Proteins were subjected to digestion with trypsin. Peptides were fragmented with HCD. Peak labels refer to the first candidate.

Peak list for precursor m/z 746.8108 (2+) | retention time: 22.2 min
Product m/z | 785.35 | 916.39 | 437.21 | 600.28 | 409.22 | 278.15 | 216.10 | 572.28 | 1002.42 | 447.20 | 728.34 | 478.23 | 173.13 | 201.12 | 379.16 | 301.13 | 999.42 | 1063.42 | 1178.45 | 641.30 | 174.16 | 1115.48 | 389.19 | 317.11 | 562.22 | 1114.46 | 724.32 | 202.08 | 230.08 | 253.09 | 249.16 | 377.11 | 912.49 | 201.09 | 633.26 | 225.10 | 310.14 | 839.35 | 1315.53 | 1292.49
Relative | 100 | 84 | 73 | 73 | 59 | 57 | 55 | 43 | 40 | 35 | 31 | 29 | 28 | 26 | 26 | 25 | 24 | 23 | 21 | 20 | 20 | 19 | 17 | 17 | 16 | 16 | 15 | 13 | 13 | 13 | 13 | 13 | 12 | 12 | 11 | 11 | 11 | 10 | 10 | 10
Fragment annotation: {"173.13": "a_2", "201.12": "b_2", "278.15": "y_2", "317.11": "int. SND", "377.11": "int. NDM(+15.99)", "379.16": "int. GSYA", "389.19": "y_3-18", "478.23": "y_4", "641.30": "y_5", "728.34": "y_6", "785.35": "y_7", "916.39": "y_8", "999.42": "y_9-64", "1063.42": "y_9", "1114.46": "y_10-64", "1178.45": "y_10", "1292.49": "y_11", "1315.53": "y_12-64"}
Proposed peptide: LSNDM(+15.99)MGSYAEMK, 98%
Mods: oxidation on M5
Monoisotopic mass: 1491.6044 Da
Mass error: +1.8 ppm
Cleavages seen: 9 of 12
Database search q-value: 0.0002
Precursor neutral mass: 1491.607 Da